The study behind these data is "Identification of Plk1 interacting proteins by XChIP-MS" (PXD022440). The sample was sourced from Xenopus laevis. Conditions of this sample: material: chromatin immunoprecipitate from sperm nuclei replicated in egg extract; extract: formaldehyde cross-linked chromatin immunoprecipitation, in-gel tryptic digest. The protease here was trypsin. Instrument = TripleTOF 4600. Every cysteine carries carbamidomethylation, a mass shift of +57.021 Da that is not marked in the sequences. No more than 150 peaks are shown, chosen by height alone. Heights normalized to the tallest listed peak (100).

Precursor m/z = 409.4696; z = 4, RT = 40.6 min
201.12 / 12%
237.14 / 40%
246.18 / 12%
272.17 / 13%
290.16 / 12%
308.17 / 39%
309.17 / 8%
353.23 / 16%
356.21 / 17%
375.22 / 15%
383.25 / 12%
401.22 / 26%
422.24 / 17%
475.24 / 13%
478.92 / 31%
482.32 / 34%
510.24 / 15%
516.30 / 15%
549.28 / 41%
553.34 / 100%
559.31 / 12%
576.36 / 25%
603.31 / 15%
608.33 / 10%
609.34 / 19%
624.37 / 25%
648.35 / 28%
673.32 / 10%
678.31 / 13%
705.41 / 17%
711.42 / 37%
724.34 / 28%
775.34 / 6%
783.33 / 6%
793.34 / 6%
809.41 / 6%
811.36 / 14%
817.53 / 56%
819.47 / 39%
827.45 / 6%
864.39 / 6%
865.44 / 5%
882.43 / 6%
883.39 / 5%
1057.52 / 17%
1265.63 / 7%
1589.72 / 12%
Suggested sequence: TVAVHSDVDSAAVHVK [90%]
Modified residues: none
Calculated mass: 1633.8424 Da
Precursor error: +4.2 ppm
Bonds covered: 7 of 15
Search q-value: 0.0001
Source protein: Propionyl-CoA carboxylase alpha chain, mitochondrial (pcca.L, A0A1L8HH71)
Protein's organism: Xenopus laevis
Precursor neutral mass: 1633.849 Da
Residues whose order the peaks leave open: T1-V2, A3-V8, S10-A11, V15-K16
Annotated peaks: 246.18 [y(2)], 383.25 [y(3)], 482.32 [y(4)], 553.34 [y(5)], 711.42 [y(7)], 356.21 [y(7) 2+], 478.92 [y(14) 3+], 201.12 [b(2)], 809.41 [b(8)], 308.17 [int(AVH)]